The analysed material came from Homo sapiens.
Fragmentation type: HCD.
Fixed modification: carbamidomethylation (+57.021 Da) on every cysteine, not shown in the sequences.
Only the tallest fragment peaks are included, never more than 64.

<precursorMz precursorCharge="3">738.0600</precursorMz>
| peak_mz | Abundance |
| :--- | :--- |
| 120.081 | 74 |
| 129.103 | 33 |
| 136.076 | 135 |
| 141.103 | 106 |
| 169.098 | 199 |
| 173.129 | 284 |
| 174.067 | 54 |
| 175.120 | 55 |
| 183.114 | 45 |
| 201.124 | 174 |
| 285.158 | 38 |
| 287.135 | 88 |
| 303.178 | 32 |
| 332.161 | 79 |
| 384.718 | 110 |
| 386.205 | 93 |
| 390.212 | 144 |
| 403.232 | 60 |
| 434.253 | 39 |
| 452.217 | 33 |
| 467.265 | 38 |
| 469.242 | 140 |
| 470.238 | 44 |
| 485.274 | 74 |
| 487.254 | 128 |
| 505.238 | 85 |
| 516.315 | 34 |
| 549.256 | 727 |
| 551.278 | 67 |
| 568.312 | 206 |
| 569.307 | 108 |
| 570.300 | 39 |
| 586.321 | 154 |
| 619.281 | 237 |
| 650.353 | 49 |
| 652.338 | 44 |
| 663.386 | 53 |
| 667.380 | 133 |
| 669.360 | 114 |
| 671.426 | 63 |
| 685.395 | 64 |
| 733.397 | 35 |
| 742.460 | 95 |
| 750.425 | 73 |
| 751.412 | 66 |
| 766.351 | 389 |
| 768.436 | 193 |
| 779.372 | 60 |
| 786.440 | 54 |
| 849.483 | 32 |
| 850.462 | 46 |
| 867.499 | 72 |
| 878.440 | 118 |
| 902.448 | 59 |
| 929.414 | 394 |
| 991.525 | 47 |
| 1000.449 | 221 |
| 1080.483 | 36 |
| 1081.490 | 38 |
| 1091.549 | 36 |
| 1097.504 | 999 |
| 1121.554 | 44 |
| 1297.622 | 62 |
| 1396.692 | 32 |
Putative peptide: (+42.01)-QPVKHAVITVPAYFNDSQR, secure
Theoretical neutral mass: 2211.1437 Da | Share of listed intensity explained: 59% | Species: Homo sapiens | Neutral mass: 2211.158 Da | Stretches of unproven order: Q1-I8, T9-V10
Matched peaks: 175.120: y1, 303.178: y2, 390.212: y3, 505.238: y4, 619.281: y5, 766.351: y6, 929.414: y7, 1000.449: y8, 1097.504: y9, 549.256: y9++, 1297.622: y11, 1080.483: y9-NH3, 141.103: internal-PA-CO, 169.098: internal-PA, 173.129: internal-TV-CO, 183.114: internal-TV-H2O, 201.124: internal-TV, 332.161: internal-PAY, 120.081: Imm-F, 136.076: Imm-Y, 1081.490: y9-NH3 iso1